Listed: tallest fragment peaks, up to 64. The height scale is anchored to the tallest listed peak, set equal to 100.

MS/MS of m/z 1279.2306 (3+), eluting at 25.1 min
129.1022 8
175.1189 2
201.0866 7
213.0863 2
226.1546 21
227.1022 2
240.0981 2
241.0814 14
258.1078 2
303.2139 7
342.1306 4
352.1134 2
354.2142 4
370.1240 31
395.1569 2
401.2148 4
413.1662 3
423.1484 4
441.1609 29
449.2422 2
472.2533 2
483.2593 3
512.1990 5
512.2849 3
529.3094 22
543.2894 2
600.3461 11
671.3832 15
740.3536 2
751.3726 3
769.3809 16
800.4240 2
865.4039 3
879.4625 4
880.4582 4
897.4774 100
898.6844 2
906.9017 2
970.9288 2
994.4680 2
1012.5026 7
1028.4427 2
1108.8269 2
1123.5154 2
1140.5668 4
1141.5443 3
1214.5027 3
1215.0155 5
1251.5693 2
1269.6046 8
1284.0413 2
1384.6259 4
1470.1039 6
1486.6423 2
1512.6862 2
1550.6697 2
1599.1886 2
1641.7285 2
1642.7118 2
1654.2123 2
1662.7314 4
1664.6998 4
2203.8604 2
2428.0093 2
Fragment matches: [(129.1022, "y1-H2O"), (201.0866, "int. EA"), (213.0863, "a2"), (226.1546, "int. PK"), (227.1022, "int. PE"), (240.0981, "int. QE-H2O"), (241.0814, "b2"), (258.1078, "int. QE"), (303.2139, "y2"), (342.1306, "a3"), (352.1134, "b3-H2O"), (354.2142, "int. PKQ"), (370.1240, "b3"), (413.1662, "a4"), (423.1484, "b4-H2O"), (441.1609, "b4"), (449.2422, "y8 2+"), (483.2593, "int. PKQE"), (512.1990, "b5"), (512.2849, "y4-NH3"), (529.3094, "y4"), (600.3461, "y5"), (671.3832, "y6"), (740.3536, "int. PKQEQE"), (800.4240, "y7"), (865.4039, "b8"), (879.4625, "y8-H2O"), (880.4582, "y8-NH3"), (897.4774, "y8"), (1012.5026, "y9"), (1140.5668, "y10"), (1215.0155, "y21 2+"), (1269.6046, "y11"), (1284.0413, "b22 2+"), (1384.6259, "y12"), (1470.1039, "b25 2+"), (1512.6862, "y13"), (1641.7285, "y14"), (1662.7314, "y28 2+")]
Proposed sequence: [Gln->pyro-Glu]-QEEAAPKQEQEREQGSEQEEQDEQDPEAAPERK
Assignment confidence: 0.99
Precursor error: +0.3 ppm
Matched intensity: 84%
Measured neutral mass: 3834.670 Da
Stretches of unproven order: Q1-E2, P6-Q8, E9-R12, E13-E19, P30-E31, R32-K33

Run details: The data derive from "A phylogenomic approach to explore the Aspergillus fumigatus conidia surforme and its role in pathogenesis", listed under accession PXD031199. Trypsin shaving of 1e9 conidia for 5 min at 37 C, filtered, acidified, dried; nanoLC (C18, 90 min gradient) on Q Exactive HF, Top15 DDA, positive mode. The sample: material: conidial surface peptides (trypsin shaving); medium: potato dextrose agar. Proteins were proteolysed with trypsin. Spectrometer: Q Exactive HF.